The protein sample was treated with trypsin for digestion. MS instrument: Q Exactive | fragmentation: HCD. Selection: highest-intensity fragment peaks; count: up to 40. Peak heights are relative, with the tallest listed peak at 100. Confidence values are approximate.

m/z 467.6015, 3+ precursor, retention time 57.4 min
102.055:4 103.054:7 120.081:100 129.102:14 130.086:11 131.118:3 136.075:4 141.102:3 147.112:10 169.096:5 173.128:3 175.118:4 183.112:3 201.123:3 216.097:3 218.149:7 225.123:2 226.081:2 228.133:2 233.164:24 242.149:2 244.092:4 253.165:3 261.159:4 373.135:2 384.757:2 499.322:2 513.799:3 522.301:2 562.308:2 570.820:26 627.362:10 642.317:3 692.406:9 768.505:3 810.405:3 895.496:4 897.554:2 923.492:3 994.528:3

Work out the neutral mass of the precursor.
1399.783 Da = 3 × (m/z − 1.00728).

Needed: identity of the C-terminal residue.
K (lysine).

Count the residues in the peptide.
Peptide length = 12 residues.

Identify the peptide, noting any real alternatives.
* FLNEELRPAIAK (confidence 99%)

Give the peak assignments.
- E immonium, 102.06
- F immonium, 120.08
- y1-H2O, 129.10
- y1-NH3, 130.09
- int(PA-CO), 141.10
- y1, 147.11
- int(PA), 169.10
- y2-NH3, 201.12
- int(NE-CO), 216.10
- y2, 218.15
- int(NE-H2O), 226.08
- int(LN), 228.13
- a2, 233.16
- int(NE), 244.09
- b2, 261.16
- int(NEE), 373.14
- y7^2, 384.76
- y5, 499.32
- y9^2, 513.80
- y10-NH3^2, 562.31
- y10^2, 570.82
- y11^2, 627.36
- y7, 768.51
- y8, 897.55

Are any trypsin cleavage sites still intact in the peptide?
No site was missed.